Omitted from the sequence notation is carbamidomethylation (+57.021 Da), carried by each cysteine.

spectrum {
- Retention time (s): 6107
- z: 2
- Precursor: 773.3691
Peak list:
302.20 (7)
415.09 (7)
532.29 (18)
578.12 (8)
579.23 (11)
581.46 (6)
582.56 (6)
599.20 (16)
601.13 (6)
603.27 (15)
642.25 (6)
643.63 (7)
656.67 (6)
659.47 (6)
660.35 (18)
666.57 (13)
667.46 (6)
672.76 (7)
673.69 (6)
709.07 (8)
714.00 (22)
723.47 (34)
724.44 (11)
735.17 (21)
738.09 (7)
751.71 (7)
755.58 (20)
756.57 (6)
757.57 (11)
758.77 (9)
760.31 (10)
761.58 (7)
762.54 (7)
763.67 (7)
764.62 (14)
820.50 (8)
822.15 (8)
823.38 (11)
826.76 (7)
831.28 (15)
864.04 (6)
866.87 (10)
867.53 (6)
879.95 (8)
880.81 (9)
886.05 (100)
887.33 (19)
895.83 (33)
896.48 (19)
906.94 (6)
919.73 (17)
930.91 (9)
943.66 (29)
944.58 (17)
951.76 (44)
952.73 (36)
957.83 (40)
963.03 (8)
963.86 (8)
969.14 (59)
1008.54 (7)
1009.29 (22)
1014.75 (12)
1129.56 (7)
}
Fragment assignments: y5 579.23, y6 666.57, y7 723.47, y9 943.66, y10 1014.75, y11 1129.56, b5 532.29, b6 603.27, b7 660.35, b8 823.38, b7-H2O 642.25, p-H2O^2 764.62, y6 iso1 667.46, y7 iso1 724.44, y9 iso1 944.58
Possible identities:
1) [+26.0157]-VGSFDAGYGSGYLAR (85%)
Modifications: an acetaldehyde adduct on the N-terminus; Intensity explained: 23%; Backbone bonds with an ion: 7 of 14; Species: Staphylococcus aureus

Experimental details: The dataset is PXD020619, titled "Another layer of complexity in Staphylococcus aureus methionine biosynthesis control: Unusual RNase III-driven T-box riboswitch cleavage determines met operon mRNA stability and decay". Material from Staphylococcus aureus subsp. aureus str. Newman was analysed. Digestion of the proteins employed trypsin. Spectra were acquired by CID fragmentation. Expect fragment mass errors of up to 0.5 m/z.